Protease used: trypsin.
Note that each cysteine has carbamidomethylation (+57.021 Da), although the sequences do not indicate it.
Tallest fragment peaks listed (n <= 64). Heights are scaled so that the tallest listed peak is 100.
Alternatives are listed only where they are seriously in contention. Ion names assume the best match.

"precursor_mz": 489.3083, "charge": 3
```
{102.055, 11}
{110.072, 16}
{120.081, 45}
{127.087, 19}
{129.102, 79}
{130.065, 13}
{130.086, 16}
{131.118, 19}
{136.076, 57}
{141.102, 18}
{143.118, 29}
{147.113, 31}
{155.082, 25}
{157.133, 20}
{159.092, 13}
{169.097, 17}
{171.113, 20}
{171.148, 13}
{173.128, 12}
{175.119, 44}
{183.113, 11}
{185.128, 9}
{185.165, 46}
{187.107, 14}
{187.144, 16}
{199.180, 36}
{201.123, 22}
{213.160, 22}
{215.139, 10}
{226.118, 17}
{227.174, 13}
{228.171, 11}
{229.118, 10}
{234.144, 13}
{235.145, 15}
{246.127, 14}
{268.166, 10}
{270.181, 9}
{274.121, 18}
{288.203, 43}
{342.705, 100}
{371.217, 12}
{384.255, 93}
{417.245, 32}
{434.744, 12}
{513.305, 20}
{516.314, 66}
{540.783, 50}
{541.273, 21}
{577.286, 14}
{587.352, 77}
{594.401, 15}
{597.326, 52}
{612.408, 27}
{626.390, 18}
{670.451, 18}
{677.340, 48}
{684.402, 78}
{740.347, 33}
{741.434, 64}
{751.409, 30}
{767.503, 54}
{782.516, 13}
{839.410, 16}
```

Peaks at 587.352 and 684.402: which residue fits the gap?
A gap of 97.050 fits proline (P), residue mass 97.053.

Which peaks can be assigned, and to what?
175.119: y(1); 288.203: y(2); 417.245: y(3); 516.314: y(4); 587.352: y(5); 684.402: y(6); 342.705: y(6)^2; 371.217: y(7)^2; 228.171: b(2); 612.408: b(6); 782.516: b(8); 594.401: b(6)-18; 226.118: internal GPA; 268.166: internal LGP; 102.055: imm. E

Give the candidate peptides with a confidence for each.
VKIVATLGPAVEIR [very high, 99%]

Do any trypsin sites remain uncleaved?
1 altogether: after K2.

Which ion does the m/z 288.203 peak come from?
The peak at m/z 288.203 is y(2): the last 2 residues (IR), charge 1+.

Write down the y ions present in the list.
y1, y2, y3, y4, y5, y6 and y7.